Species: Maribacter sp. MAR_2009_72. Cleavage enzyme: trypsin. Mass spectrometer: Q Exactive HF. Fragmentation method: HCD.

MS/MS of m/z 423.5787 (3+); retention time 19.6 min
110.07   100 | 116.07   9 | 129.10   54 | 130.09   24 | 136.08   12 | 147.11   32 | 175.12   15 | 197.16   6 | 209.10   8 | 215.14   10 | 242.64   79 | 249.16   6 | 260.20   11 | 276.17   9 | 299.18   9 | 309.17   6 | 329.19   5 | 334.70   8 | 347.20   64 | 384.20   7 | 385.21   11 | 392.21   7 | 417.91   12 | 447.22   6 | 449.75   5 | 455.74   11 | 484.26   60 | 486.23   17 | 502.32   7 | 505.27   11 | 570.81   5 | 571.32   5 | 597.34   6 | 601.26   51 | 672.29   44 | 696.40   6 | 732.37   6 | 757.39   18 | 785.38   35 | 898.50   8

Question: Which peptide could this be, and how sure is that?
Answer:
1. KLETTGHE[Methyl]VLK (prob. 90%)

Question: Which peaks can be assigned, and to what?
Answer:
110.07 Imm-H
129.10 y1-H2O
130.09 y1-NH3
147.11 y1
260.20 y2
384.20 b7(2+)
417.91 prec-NH3(3+)
447.22 b8-NH3(2+)
449.75 y8(2+)
455.74 b8(2+)
502.32 y4
505.27 b9(2+)
570.81 y10(2+)
696.40 y6
898.50 y8

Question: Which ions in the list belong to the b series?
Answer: b7, b8 and b9.

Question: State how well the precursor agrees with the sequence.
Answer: From the calculated m/z, 423.5785, an error of +0.5 ppm follows.